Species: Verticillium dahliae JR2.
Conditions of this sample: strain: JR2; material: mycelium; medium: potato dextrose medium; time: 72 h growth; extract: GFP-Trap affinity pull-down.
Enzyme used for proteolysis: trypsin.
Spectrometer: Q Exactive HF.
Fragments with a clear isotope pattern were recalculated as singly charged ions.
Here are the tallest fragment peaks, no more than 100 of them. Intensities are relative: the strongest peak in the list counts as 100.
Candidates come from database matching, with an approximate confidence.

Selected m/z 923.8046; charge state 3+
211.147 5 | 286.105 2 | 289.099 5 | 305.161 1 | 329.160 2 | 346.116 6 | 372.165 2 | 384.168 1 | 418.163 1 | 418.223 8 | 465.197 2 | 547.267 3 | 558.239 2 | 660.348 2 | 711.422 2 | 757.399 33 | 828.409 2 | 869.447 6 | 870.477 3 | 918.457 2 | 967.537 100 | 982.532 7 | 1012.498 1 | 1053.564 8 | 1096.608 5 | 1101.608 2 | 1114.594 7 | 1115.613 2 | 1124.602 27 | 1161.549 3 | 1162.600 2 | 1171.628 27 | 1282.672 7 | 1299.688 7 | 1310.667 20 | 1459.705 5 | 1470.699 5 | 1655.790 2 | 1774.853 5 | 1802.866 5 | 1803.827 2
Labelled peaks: 418.22 (y3 +GWR), 547.27 (y4 +E), 660.35 (y5 +I), 757.40 (y6 +P), 870.48 (y7 +L), 967.54 (y8 +P), 1114.59 (y9 +F), 1171.63 (y10 +G), 1299.69 (y11 +Q), 1459.71 (y12 +C[+57.0215]), 869.45 (b7), 982.53 (b8 +I), 1053.56 (b9 +A), 1124.60 (b10 +A), 1310.67 (b11 +W), 1470.70 (b12 +C[+57.0215]), 1655.79 (b14 +QG), 828.41 (b14 2+), 1802.87 (b15 +F), 1096.61 (y9-H2O), 1282.67 (y11-NH3), 289.10 (int(C[+57.0215]Q)), 329.16 (int(AAW)), 346.12 (int(C[+57.0215]QG))
Best match: INDLRQEIAAWC[+57.0215]QGFPLPIEGWR
Match confidence: 99%
Other candidates: n/a
Chemical formula: C126H189N35O34S
Monoisotopic mass: 2768.3857 Da
Mass error: +2.3 ppm
Bonds covered: 14 of 22
Source protein: Serine hydroxymethyltransferase (BJF96_g4155, A0A2J8F664)
Position in protein: 456-478
Protein's organism: Verticillium dahliae
Order not fixed by the main ion series: I1-E7, G21-R23